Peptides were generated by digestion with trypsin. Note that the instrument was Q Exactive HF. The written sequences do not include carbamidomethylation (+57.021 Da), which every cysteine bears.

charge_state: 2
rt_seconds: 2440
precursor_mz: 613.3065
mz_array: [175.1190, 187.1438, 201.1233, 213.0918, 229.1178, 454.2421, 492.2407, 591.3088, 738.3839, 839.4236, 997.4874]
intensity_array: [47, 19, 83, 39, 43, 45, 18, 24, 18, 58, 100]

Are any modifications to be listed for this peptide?
No modifications to list.

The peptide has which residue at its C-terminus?
R (arginine).

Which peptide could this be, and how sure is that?
1) VEGTTFVETSR 99%

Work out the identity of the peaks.
* 175.1190 = y1 +R
* 492.2407 = y4 +ETS
* 591.3088 = y5 +V
* 738.3839 = y6 +F
* 839.4236 = y7 +T
* 997.4874 = y9 +GT
* 229.1178 = b2 +VE
* 201.1233 = a2

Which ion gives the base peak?
The signal at m/z 997.4874 corresponds to y9, namely the last 9 residues (GTTFVETSR), charge 1+.

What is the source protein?
Glycosyltransferase family 2 protein (NMQ05_11460, A0ACD4B2E6, Microbacterium maritypicum), residues 133 to 143.